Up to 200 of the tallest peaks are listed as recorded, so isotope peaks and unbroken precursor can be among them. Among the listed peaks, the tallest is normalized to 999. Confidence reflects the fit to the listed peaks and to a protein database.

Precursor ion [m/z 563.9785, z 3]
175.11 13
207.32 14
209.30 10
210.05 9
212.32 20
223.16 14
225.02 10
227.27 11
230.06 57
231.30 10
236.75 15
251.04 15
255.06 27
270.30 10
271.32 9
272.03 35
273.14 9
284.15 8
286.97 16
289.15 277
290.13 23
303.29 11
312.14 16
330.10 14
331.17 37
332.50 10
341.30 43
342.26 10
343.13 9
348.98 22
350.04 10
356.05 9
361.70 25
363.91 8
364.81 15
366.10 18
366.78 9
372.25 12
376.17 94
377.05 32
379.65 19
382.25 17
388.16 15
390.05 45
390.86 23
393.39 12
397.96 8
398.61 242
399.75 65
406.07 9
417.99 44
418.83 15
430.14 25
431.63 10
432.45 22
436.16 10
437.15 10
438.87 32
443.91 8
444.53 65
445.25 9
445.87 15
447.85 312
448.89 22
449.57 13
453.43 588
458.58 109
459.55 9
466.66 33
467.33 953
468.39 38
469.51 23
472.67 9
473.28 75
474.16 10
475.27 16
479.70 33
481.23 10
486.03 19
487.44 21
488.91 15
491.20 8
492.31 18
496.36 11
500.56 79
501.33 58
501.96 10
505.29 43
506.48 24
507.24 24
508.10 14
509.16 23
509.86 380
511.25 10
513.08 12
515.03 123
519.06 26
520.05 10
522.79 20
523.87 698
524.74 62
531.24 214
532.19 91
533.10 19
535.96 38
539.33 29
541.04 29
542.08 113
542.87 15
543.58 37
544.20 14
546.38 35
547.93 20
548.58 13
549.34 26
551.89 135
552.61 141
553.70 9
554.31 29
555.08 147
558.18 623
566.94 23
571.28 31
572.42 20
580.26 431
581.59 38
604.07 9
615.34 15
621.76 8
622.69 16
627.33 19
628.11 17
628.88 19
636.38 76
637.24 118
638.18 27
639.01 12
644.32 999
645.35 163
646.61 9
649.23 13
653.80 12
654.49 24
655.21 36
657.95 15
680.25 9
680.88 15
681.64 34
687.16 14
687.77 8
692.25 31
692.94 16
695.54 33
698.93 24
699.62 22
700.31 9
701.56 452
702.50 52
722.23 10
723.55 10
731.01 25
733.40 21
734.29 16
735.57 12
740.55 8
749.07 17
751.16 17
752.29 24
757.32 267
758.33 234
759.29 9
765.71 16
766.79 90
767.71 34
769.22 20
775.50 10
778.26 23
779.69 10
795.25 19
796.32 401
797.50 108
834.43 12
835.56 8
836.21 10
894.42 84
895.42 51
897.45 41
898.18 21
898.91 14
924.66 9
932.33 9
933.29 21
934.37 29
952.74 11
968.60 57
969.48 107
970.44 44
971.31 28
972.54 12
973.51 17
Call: (tmt)-LSHNDHILIENR [very strong]
Modified residues: a TMT 6/10/11-plex tag on the N-terminus
Chemical formula: C70[13C]4H121N22[15N]O22
Error: -1.4 ppm
Explained intensity: 53%
Cleavages seen: 6 of 11
Measured neutral mass: 1688.914 Da
Residues the ladder does not order: L1-D5, N11-R12
Fragment matches: 289.15 [y2 +NR], 531.24 [y4 +IE], 644.32 [y5 +L], 757.32 [y6 +I], 894.42 [y7 +H], 447.85 [y7²⁺], 796.32 [b5], 398.61 [b5²⁺], 467.33 [b6²⁺ +H], 523.87 [b7²⁺ +I], 580.26 [b8²⁺ +L], 637.24 [b9²⁺ +I], 701.56 [b10²⁺ +E], 549.34 [b3-H2O], 539.33 [a3], 558.18 [prec-H2O³⁺], 532.19 [y4 M+1], 645.35 [y5 M+1], 797.50 [b5 M+1], 895.42 [y7 M+1]

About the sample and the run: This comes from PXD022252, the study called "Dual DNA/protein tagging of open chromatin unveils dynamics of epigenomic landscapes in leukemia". The sample under study is from Homo sapiens. The study introduces iDAPT, a combined transposase/peroxidase method that tags DNA and proteins at accessible chromatin, and uses iDAPT-MS to identify proteins bound to open chromatin. It was applied to human leukemia cell lines, including granulocytic differentiation of acute promyelocytic leukemia cells. Conditions are multiplexed by TMT labelling within each run. Recorded for this sample: material: nuclear lysate; extract: streptavidin enrichment of biotin-tagged chromatin proteins. Cleaved with trypsin. Acquired on LTQ Orbitrap with CID. MS2 resolution: low (0.5 m/z tolerance).